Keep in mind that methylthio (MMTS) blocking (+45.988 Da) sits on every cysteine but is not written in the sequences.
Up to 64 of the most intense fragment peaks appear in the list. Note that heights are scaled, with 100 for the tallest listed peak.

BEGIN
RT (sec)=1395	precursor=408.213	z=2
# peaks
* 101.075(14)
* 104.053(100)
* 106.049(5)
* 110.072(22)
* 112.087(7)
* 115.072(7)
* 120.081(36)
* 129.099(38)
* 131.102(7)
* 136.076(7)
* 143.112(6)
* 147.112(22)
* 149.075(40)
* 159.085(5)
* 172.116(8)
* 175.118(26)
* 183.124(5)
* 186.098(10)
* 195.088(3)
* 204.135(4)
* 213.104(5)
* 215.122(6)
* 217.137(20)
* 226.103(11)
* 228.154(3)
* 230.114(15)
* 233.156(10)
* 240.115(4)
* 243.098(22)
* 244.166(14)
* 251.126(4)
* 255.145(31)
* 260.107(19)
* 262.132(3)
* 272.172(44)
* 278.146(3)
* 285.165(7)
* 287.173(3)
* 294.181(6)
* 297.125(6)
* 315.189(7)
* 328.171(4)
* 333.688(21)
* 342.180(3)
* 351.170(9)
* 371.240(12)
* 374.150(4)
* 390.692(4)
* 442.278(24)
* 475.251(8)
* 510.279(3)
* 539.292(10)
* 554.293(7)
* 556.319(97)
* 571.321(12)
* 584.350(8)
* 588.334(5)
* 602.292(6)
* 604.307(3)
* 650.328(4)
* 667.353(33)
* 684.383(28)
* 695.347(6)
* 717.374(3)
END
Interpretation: MQNAVPR, confident
Modifications: none
Molecular formula: C33H58N12O10S
Theoretical neutral mass: 814.4120 Da
Explained intensity: 47%
Backbone bonds with an ion: 6 of 6
Order taken from the database: none
Peaks accounted for: 104.053: immonium M; 112.087: immonium R-NH3; 175.118: y1; 255.145: y2-NH3; 260.107: b2; 272.172: y2; 371.240: y3; 374.150: b3; 442.278: y4; 539.292: y5-NH3; 556.319: y5; 667.353: y6-NH3; 684.383: y6

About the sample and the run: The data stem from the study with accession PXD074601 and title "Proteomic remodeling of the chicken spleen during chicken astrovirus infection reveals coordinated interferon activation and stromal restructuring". The material is from Gallus gallus. The protein sample was treated with trypsin for digestion. Acquisition instrument: Q Exactive.